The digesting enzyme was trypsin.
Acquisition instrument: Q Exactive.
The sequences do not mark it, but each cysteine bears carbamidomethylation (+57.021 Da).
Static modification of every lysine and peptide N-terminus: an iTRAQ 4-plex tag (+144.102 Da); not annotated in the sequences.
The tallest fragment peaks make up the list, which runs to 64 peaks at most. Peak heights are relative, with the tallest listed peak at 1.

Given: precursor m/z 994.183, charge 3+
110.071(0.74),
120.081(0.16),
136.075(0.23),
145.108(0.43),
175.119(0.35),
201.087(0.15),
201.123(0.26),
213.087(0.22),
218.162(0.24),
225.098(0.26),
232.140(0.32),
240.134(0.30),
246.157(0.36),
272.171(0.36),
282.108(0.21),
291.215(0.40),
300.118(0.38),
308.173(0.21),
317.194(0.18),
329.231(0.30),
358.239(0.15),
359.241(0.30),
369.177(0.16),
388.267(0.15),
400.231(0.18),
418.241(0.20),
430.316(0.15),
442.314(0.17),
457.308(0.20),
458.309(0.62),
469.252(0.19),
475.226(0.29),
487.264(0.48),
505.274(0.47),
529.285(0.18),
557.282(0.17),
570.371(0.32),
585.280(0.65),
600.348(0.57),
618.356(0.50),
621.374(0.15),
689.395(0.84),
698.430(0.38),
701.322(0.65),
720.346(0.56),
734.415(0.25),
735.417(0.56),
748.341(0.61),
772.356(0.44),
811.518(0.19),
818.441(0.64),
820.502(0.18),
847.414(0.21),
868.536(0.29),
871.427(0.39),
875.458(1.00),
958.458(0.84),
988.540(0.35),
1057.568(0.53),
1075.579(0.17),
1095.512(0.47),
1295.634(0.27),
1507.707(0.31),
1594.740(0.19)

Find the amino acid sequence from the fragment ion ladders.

The precursor appears at m/z 994.183 with charge 3+; its neutral mass is 2979.527 Da.

y series, C-terminal end first, starting from the mass of water plus a proton (19.018):
y1 175.119: +156.101 = R
y2 232.140: +57.021 = G
y4 475.226: +243.086 = perhaps D + Q, or E + N, or G + W (order unknown)
y6 701.322: +226.096 = perhaps E + P (order unknown)
y7 772.356: +71.034 = A
y8 871.427: +99.071 = V
y9 958.458: +87.031 = S
y10 1095.512: +137.054 = H
y12 1295.634: +200.122 = perhaps L/I + S, or T + V (order unknown)
y14 1507.707: +212.073 = perhaps D + P (order unknown)
y15 1594.740: +87.033 = S
From the final y ion to the whole peptide (MH+): 1385.79 = a stretch that the mass alone does not identify

b series | from N-terminus | start H+ (1.007):
b1 246.157: +245.150 = T with the terminal +144.10
b2 317.194: +71.037 = A
b3 418.241: +101.047 = T
b4 505.274: +87.033 = S
b5 618.356: +113.082 = L/I
b6 689.395: +71.039 = A
b7 818.441: +129.046 = E
b8 875.458: +57.017 = G
b9 988.540: +113.082 = L/I
b10 1075.579: +87.039 = S

b 1075.579 plus y 1594.740 differs from the neutral mass plus two protons by 311.22 = a stretch that the mass alone does not identify

From these steps alone: TATSLAEGLS[311.22]S[212.073][200.122]HSVA[226.096][243.086]GR. L = Leu or Ile.

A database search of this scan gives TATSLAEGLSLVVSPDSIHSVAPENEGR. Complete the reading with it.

311.22 = LVV (calculated 311.221)
212.073 = PD (calculated 212.080)
200.122 = SI (calculated 200.116)
226.096 = PE (calculated 226.095)
243.086 = NE (calculated 243.086)
The whole peptide comes to 2979.527 Da, against 2979.527 measured.

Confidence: 0.99
Assigned peaks: 110.071 (imm. H), 145.108 (whole tag), 175.119 (y1), 201.087 (internal-AE), 201.123 (internal-SL), 213.087 (internal-PD), 218.162 (a1), 225.098 (internal-HS), 232.140 (y2), 246.157 (b1), 282.108 (internal-SPD-18), 300.118 (internal-SPD), 317.194 (b2), 400.231 (b3-18), 418.241 (b3), 475.226 (y4), 487.264 (b4-18), 505.274 (b4), 600.348 (b5-18), 618.356 (b5), 689.395 (b6), 701.322 (y6), 772.356 (y7), 818.441 (b7), 847.414 (y16^2), 871.427 (y8), 875.458 (b8), 958.458 (y9), 988.540 (b9), 1057.568 (b10-18), 1075.579 (b10), 1095.512 (y10), 1295.634 (y12), 1507.707 (y14), 1594.740 (y15)